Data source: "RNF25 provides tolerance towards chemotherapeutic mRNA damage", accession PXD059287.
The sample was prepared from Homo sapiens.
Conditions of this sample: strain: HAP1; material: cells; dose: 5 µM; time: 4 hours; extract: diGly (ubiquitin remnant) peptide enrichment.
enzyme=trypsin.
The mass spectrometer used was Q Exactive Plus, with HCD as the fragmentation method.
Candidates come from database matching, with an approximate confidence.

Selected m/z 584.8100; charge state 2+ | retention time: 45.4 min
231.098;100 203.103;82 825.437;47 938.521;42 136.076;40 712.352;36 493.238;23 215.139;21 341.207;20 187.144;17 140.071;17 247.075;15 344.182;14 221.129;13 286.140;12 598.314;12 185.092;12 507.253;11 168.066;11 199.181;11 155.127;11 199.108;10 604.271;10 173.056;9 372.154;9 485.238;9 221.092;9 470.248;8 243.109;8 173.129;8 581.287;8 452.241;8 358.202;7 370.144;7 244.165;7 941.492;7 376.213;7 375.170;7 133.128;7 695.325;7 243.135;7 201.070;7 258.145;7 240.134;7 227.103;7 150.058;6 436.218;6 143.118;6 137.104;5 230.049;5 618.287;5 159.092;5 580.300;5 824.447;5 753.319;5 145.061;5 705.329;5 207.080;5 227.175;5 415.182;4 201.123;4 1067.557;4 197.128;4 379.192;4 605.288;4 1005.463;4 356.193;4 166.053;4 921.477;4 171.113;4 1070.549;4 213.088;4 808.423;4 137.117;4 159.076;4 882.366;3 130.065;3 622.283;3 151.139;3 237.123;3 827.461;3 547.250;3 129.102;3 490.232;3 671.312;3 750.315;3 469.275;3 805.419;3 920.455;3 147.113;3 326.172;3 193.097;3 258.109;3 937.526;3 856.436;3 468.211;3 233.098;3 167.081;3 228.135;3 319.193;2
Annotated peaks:
ion	m/z
y1-H2O	137.117
y1	155.127
immonium W	159.092
internal IL-CO	199.181
a2	203.103
b2-H2O	213.088
internal EI-CO	215.139
internal IL	227.175
internal LN	228.135
b2	231.098
internal NQ	243.109
internal EI	243.135
internal QE	258.109
b3-H2O	326.172
y2	341.207
b3	344.182
internal LNQ	356.193
internal NQE	372.154
y3-H2O	452.241
internal ILNQ	469.275
y3	470.248
internal LNQE	485.238
y4-H2O	580.300
y4-NH3	581.287
y4	598.314
y5-NH3	695.325
y5	712.352
y6	825.437
y7	938.521
y8	1067.557
Top candidate: TEILNQEWK(+8), probability 99%
Molecular formula: C46[13C]6H81N11[15N]2O17
Monoisotopic mass: 1167.6015 Da
Error: +3.3 ppm
Share of listed intensity explained: 52%
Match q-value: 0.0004
Protein: Histone-lysine N-methyltransferase EZH2 (EZH2, Q15910)
Residues: 53-61
Organism: Homo sapiens